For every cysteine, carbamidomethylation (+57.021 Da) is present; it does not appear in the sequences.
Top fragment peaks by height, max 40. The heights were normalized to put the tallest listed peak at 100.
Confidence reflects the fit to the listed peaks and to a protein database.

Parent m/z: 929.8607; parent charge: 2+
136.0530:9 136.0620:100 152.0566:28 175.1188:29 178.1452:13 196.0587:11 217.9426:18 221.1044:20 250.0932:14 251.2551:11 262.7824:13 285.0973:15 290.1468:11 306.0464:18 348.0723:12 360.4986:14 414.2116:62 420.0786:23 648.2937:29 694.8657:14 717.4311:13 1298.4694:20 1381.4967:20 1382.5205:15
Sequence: YLHM(+15.99)SCCQDTQEDR (0.90)
Mods: oxidation on M4
Chemical formula: C72H111N23O29S3
Share of listed intensity explained: 28%
Source protein: Glutathionylspermidine synthase (PMI2351, B4EW39)
Precursor neutral mass: 1857.707 Da
Matched peaks:
136.0530 9 ?
136.0620 100 ?
152.0566 28 ?
175.1188 29 y1
178.1452 13 ?
196.0587 11 ?
217.9426 18 ?
221.1044 20 ?
250.0932 14 ?
251.2551 11 ?
262.7824 13 ?
285.0973 15 ?
290.1468 11 y2
306.0464 18 ?
348.0723 12 ?
360.4986 14 ?
414.2116 62 b3
420.0786 23 ?
648.2937 29 b5
694.8657 14 ?
717.4311 13 ?
1298.4694 20 y10
1381.4967 20 ?
1382.5205 15 ?

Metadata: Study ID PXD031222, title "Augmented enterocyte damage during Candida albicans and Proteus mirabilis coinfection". Species in the dataset: Candida albicans and Proteus mirabilis HI4320. Experimental condition: strain: HI4320; medium: KBM cell culture medium; treatment: none (unconditioned medium); time: 5 h. Protein digestion was performed with trypsin. The mass spectrometer was Q Exactive HF.